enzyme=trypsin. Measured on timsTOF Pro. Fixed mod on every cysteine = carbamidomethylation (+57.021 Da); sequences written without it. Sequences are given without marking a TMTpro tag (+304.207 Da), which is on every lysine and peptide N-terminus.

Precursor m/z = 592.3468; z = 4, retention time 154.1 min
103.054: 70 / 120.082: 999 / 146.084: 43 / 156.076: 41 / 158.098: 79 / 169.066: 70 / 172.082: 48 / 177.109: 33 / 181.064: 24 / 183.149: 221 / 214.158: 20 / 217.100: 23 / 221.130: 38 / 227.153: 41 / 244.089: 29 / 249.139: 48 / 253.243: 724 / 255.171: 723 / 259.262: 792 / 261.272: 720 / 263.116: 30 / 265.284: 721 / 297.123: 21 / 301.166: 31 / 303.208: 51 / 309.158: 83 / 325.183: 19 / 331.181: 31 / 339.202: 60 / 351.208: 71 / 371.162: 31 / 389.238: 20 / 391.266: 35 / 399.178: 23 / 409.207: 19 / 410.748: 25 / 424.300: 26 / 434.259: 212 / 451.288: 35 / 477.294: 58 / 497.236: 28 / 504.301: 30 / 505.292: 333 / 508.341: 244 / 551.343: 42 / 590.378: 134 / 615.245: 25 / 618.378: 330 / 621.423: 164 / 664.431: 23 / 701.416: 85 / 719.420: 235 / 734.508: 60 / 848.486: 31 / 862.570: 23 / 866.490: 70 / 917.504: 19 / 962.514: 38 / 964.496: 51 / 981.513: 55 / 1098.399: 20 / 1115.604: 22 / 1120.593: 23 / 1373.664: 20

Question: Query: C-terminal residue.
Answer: That is lysine (K).

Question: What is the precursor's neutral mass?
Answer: 2365.358 Da, found by subtracting 1.00728 from the m/z and multiplying the difference by 4.

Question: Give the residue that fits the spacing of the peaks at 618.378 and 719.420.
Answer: A difference of 101.042 is observed; it matches threonine (T), residue mass 101.048.

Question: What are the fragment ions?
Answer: 508.34 = y2 | 621.42 = y3 | 734.51 = y4 | 862.57 = y5 | 434.26 = b1 | 505.29 = b2 | 618.38 = b3 | 719.42 = b4 | 866.49 = b5 | 981.51 = b6 | 701.42 = b4-H2O | 848.49 = b5-H2O | 477.29 = a2 | 590.38 = a3 | 339.20 = internal PIQ | 120.08 = imm F

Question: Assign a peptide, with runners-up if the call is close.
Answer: EALTFDQANPIQILGK, firm, 99%

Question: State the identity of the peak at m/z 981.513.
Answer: What appears at m/z 981.513 is b6, namely the first 6 residues (EALTFD), charge 1+.

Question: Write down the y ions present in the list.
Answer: y2, y3, y4 and y5.